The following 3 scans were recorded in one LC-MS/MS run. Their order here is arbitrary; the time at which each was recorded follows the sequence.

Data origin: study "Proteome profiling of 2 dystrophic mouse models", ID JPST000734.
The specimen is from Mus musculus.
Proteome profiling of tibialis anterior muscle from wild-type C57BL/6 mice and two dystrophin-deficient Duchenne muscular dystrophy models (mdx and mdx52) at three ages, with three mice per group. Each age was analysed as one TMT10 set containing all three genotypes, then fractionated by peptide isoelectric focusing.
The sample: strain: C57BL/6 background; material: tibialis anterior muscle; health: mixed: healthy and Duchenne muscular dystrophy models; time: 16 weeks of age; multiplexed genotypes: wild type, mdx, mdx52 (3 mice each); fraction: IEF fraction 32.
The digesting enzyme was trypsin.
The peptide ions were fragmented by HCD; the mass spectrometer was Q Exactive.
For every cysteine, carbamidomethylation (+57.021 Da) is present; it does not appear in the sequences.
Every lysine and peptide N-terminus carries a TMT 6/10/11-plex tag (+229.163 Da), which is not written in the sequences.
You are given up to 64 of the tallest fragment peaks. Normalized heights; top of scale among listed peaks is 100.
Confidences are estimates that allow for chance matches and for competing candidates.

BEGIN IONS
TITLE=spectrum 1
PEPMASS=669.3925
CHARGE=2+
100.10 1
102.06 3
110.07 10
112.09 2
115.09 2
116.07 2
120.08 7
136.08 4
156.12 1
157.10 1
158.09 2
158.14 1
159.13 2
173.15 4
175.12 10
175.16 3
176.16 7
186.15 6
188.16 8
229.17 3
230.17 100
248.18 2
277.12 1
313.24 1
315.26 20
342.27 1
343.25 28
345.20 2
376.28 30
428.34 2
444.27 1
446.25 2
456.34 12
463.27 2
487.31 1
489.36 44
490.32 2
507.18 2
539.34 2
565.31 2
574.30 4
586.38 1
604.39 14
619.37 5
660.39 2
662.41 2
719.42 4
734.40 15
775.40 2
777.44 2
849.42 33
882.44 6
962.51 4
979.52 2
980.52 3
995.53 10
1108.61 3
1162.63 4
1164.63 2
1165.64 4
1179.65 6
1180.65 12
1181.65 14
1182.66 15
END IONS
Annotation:
m/z 230.17: cleaved tag
m/z 277.12: internal-LM(diox)
m/z 315.26: a1
m/z 343.25: b1
m/z 376.28: y1
m/z 428.34: a2
m/z 456.34: b2
m/z 489.36: y2
m/z 507.18: internal-LM(diox)DD
m/z 586.38: y3-H2O
m/z 604.39: y3
m/z 619.37: b3
m/z 660.39: parent-H2O++
m/z 719.42: y4
m/z 734.40: b4
m/z 849.42: b5
m/z 882.44: y5
m/z 962.51: b6
m/z 995.53: y6
Putative peptide: LLM(diox)DDLK
Reliability: probable, 90%
Eluted at 47.6 min

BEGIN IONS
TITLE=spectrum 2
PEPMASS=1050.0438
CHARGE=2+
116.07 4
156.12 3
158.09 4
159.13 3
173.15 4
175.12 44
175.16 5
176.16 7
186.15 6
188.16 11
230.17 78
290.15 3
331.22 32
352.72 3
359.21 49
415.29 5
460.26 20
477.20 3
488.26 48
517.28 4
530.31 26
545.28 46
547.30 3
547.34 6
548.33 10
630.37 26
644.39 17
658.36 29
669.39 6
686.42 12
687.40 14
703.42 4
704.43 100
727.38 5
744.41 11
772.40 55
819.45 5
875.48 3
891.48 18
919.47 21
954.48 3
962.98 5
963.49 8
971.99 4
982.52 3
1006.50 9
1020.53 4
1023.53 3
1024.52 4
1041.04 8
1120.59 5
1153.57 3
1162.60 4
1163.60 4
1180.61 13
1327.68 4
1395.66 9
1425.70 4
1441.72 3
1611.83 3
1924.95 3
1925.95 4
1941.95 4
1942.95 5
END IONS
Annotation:
m/z 158.09: y1-NH3
m/z 175.12: y1
m/z 230.17: cleaved tag
m/z 290.15: y2
m/z 331.22: a1
m/z 359.21: b1
m/z 415.29: internal-GK
m/z 460.26: a2
m/z 477.20: internal-PTYD
m/z 488.26: b2
m/z 517.28: a3
m/z 530.31: internal-DGK
m/z 545.28: b3
m/z 630.37: a4
m/z 658.36: b4
m/z 686.42: y4-H2O
m/z 687.40: y4-NH3
m/z 704.43: y4
m/z 744.41: a5
m/z 772.40: b5
m/z 819.45: y5
m/z 891.48: a6
m/z 919.47: b6
m/z 954.48: b13-NH3++
m/z 962.98: b13++
m/z 963.49: b13++ iso1
m/z 982.52: y6
m/z 1041.04: parent-H2O++
m/z 1162.60: y8-H2O
m/z 1163.60: y8-NH3
m/z 1180.61: y8
m/z 1327.68: y9
m/z 1395.66: b10
m/z 1441.72: y10
m/z 1611.83: y12
Putative peptide: EEGLNFPTYDGKDR
Reliability: confident, 99%
Eluted at 41.5 min

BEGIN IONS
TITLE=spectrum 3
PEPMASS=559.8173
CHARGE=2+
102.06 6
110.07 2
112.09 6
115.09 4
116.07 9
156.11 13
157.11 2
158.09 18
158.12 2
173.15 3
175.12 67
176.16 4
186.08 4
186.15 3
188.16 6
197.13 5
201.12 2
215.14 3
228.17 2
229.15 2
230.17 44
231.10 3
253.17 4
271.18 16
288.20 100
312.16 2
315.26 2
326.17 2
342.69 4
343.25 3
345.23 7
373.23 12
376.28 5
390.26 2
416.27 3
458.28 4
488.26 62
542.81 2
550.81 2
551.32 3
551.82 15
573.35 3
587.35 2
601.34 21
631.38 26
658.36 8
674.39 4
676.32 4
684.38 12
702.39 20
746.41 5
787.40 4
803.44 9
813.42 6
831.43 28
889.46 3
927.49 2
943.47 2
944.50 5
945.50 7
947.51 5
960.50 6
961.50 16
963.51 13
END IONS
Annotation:
m/z 102.06: E immonium
m/z 112.09: R-NH3 immonium
m/z 157.11: y1-H2O
m/z 158.09: y1-NH3
m/z 175.12: y1
m/z 197.13: internal-LT-H2O
m/z 215.14: internal-LT
m/z 230.17: cleaved tag
m/z 231.10: internal-TE
m/z 271.18: y2-NH3
m/z 288.20: y2
m/z 345.23: a1
m/z 373.23: b1
m/z 488.26: b2
m/z 550.81: parent-H2O++
m/z 573.35: a3
m/z 601.34: b3
m/z 631.38: y5
m/z 674.39: a4
m/z 684.38: b4-H2O
m/z 702.39: b4
m/z 746.41: y6
m/z 803.44: a5
m/z 813.42: b5-H2O
m/z 831.43: b5
Putative peptide: E(me)DLTEIR
Reliability: probable, 90%
Eluted at 40.4 min